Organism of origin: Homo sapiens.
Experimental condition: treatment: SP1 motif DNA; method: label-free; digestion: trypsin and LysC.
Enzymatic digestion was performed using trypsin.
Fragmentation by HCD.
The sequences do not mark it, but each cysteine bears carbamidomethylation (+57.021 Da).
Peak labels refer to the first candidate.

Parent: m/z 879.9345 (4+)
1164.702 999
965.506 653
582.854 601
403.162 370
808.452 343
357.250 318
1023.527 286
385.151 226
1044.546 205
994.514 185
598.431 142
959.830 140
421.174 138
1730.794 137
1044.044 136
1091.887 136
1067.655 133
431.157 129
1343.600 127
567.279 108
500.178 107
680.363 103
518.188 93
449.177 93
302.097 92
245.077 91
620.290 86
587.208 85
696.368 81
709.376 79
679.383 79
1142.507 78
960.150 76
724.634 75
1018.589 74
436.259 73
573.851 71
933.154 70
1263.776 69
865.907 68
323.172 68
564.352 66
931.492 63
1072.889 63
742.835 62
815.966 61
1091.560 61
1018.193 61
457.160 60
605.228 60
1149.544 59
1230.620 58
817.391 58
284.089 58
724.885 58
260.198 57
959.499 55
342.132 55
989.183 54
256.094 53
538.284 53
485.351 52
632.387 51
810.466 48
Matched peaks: 245.077 is b2, 260.198 is y2, 284.089 is b3-H2O, 302.097 is b3, 323.172 is internal PPQ, 342.132 is internal DEP, 357.250 is y3, 431.157 is b4-H2O, 436.259 is internal PPQI, 457.160 is internal PEDD, 485.351 is y4, 518.188 is b5-H2O, 564.352 is internal PPQIK, 567.279 is internal PPKED, 573.851 is y10-H2O++, 582.854 is y10++, 598.431 is y5, 605.228 is b6-H2O, 632.387 is y11++, 679.383 is internal PPQIKD, 680.363 is internal PPKEDI, 696.368 is y18+++, 815.966 is y14++, 933.154 is y24+++, 965.506 is y25+++, 994.514 is y26+++, 1023.527 is y27+++, 1044.044 is y18++, 1044.546 is y18++ iso1, 1067.655 is y9, 1091.560 is y29+++, 1091.887 is y29+++ iso1, 1164.702 is y10, 1263.776 is y11
Best match: EN[+0.9840]GFSSPPQIKDEPEDDGYFVPPKEDIKPLK
Estimated confidence: very high, 99%
PTMs: deamidation on N2; Calculated mass: 3515.6984 Da; Precursor error: +3.0 ppm; Share of listed intensity explained: 64%; Backbone bonds with an ion: 15 of 30; Neutral mass: 3515.709 Da; Order not shown by the fragments: E1-N2, P8-E13, P14-D17, G18-F20, P23-D26, L30-K31